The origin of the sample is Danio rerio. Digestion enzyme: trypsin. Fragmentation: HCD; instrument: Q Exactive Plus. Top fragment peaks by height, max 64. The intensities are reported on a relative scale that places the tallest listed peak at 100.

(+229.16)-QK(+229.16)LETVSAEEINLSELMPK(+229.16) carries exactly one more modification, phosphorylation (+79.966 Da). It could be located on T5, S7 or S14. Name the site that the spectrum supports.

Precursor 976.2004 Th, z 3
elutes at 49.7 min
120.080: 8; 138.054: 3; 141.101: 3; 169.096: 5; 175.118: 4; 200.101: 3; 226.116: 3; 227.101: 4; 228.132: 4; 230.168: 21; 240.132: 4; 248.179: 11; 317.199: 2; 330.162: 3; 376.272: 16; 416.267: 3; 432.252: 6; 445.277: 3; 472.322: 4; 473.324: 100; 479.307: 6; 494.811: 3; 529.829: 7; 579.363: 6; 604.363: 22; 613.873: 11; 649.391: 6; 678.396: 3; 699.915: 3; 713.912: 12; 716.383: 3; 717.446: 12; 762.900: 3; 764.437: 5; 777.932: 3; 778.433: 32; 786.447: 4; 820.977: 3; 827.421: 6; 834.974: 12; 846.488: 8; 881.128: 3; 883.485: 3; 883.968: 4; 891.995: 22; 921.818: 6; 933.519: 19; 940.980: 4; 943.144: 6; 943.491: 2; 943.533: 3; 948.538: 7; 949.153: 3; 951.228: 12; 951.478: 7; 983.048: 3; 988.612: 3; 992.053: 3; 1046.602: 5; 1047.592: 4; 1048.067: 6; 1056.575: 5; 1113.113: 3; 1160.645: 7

The site is S7: (+229.16)-QK(+229.16)LETVS(+79.97)AEEINLSELMPK(+229.16). b5^2+ at 529.829 and b6^2+ at 579.363 can be explained by S7 but not by T5. b10^2+ at 827.421, y6 at 933.519 and y8 at 1160.645: consistent with S7, not with S14.

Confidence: almost certain
Fragment ions:
* 473.324 = y2
* 778.433 = b10-H3PO4^2+
* 604.363 = y3
* 891.995 = b12-H3PO4^2+
* 230.168 = tag ion
* 933.519 = y6
* 376.272 = y1
* 717.446 = y4
* 713.912 = b9-H3PO4^2+
* 834.974 = b11-H3PO4^2+
* 613.873 = b7-H3PO4^2+
* 846.488 = y5
* 948.538 = b13-H3PO4^2+
* 1160.645 = y8
* 529.829 = b5^2+
* 649.391 = b8-H3PO4^2+
* 827.421 = b10^2+
* 579.363 = b6^2+
* 479.307 = b4^2+
* 1046.602 = y7
* 1056.575 = b15-H3PO4^2+
* 228.132 = internal IN
* 940.980 = b12^2+
* 883.968 = b11^2+
* 943.533 = parent-H3PO4^3+
* 1113.113 = b16-H3PO4^2+
* 762.900 = b9^2+
* 992.053 = b14-H3PO4^2+
* 330.162 = internal ETV